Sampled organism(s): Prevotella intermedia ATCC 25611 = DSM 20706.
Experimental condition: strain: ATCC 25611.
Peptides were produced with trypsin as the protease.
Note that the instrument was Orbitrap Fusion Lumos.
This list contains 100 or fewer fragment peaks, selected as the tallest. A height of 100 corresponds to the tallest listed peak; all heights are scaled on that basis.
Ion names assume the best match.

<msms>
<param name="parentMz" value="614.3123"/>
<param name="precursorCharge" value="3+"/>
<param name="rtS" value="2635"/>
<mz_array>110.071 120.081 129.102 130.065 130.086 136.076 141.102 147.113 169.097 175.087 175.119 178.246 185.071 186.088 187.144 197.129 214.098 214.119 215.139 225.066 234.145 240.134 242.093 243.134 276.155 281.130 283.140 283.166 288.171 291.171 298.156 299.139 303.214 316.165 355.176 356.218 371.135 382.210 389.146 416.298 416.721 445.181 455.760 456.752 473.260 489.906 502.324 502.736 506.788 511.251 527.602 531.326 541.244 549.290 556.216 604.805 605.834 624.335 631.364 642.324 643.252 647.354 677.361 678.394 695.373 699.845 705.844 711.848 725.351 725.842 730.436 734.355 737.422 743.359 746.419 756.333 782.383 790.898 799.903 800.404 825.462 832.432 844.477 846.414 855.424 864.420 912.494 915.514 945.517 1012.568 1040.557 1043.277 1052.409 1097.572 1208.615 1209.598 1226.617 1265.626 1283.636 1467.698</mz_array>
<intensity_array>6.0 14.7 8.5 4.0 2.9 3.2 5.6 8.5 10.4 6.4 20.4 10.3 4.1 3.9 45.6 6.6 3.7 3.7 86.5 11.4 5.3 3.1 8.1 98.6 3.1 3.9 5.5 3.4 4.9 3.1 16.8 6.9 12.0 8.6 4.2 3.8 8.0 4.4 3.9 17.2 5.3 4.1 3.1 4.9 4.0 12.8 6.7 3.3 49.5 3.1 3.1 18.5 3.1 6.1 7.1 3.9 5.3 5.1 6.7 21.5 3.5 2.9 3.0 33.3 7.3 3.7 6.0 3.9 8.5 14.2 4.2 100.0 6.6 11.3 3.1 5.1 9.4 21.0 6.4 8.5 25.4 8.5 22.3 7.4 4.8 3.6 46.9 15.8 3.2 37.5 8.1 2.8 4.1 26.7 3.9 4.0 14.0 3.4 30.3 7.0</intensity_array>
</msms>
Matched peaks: y(1) (175.119) | y(2) (303.214) | y(3) (416.298) | y(4) (531.326) | y(5) (678.394) | y(6) (825.462) | y(7) (912.494) | y(7)++ (456.752) | y(8) (1040.557) | y(9) (1097.572) | y(9)++ (549.290) | y(10) (1226.617) | y(11) (1283.636) | y(11)++ (642.324) | y(12)++ (743.359) | y(13)++ (799.903) | y(14)++ (864.420) | b(2) (243.134) | b(3) (356.218) | y(10)-H2O (1208.615) | y(10)-NH3 (1209.598) | y(10)-H2O++ (604.805) | y(11)-H2O (1265.626) | y(12)-H2O (1467.698) | y(12)-H2O++ (734.355) | y(13)-H2O++ (790.898) | y(14)-H2O++ (855.424) | a(2) (215.139) | int. GQ (186.088) | int. LW[+15.9949]-CO (288.171) | int. LW[+15.9949] (316.165) | int. W[+15.9949]GE-H2O (371.135) | int. W[+15.9949]GE (389.146) | F immonium (120.081) | y(13)++ M+1 (800.404)
Rank 1: IELW[+15.9949]GEGQSFFDIKR
Certainty: 90%
Error: -0.3 ppm | Explained intensity: 58% | Bonds covered: 14 of 14 | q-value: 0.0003 | Residues whose order the peaks leave open: none